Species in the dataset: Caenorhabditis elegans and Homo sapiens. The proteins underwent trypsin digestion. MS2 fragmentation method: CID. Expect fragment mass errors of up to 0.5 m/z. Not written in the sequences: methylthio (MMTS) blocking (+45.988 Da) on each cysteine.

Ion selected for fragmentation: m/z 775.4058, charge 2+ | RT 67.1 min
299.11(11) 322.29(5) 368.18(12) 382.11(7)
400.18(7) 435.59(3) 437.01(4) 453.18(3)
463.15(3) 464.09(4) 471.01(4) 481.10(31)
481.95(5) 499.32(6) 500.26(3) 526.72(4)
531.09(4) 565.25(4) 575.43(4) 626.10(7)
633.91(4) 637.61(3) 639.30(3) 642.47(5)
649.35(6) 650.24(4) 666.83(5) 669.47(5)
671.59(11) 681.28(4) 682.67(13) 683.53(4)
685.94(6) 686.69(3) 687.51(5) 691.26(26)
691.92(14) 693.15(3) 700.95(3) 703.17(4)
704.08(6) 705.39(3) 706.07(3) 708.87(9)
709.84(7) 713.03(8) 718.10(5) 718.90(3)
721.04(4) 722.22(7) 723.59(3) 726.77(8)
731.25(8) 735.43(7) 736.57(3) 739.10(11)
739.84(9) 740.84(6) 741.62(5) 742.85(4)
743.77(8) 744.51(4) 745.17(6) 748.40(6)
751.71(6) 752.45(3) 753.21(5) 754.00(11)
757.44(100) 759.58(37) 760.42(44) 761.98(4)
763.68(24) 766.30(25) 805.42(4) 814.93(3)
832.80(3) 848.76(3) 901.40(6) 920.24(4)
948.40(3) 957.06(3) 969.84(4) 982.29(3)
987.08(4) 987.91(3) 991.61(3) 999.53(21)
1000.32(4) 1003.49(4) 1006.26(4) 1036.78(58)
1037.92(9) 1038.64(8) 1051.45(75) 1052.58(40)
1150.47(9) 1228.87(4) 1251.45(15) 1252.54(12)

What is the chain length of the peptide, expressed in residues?
Residues: 14.

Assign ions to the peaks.
y3+ +DFR 437.01
y5+ +LV 649.35
y9+ 1051.45
y10+ +V 1150.47
y11+ +T 1251.45
y12++ +I 682.67
b3+ +NAI 299.11
b4+ +T 400.18
b5+ +V 499.32
b9+ 901.40
b4-H2O+ 382.11
b5-H2O+ 481.10
prec-H2O++ 766.30
b5-H2O+ 13C 481.95
y9+ 13C 1052.58
y11+ 13C 1252.54

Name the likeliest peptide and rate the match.
NAITVPM[+15.9949]SALVDFR [confident]

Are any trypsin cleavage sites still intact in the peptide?
Missed sites: 0.

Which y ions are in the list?
y3, y5, y9, y10, y11 and y12.